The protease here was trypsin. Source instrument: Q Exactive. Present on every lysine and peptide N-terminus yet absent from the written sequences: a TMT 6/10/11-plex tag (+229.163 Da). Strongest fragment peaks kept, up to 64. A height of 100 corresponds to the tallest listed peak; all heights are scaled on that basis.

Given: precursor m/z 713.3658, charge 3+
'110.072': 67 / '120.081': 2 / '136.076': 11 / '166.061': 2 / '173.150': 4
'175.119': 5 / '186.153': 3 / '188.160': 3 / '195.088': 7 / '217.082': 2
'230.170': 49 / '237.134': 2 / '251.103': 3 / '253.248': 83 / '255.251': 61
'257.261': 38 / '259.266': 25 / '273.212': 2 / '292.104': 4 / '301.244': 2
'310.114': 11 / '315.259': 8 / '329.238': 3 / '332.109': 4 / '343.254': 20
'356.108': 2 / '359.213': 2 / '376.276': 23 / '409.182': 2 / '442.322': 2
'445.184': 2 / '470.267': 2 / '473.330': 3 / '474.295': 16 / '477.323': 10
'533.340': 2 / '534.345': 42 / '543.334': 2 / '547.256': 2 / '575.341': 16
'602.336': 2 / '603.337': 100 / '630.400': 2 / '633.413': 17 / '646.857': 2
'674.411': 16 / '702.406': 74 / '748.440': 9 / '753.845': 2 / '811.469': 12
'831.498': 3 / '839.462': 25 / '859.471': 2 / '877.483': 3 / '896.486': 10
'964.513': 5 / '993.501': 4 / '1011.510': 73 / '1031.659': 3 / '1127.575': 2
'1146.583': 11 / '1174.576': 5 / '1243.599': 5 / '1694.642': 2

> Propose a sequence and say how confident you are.
LMEVHGDYSEDVGTK [99%]

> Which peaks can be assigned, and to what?
y1+ = 376.276, y2+ = 477.323, y3+ = 534.345, y4+ = 633.413, y5+ = 748.440, y6+ = 877.483, y7+ = 964.513, y8+ = 1127.575, b1+ = 343.254, b2+ = 474.295, b3+ = 603.337, b4+ = 702.406, b5+ = 839.462, b6+ = 896.486, b7+ = 1011.510, b8+ = 1174.576, y6-H2O+ = 859.471, b7-H2O+ = 993.501, b9-H2O+ = 1243.599, a1+ = 315.259, a3+ = 575.341, a4+ = 674.411, a5+ = 811.469, a8+ = 1146.583, internal HG = 195.088, internal SE = 217.082, internal VH = 237.134, internal YS = 251.103, internal HGD = 310.114, internal SED = 332.109, internal VHGD = 409.182, Imm-H = 110.072, Imm-Y = 136.076, cleaved tag = 230.170

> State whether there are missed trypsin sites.
Zero missed sites.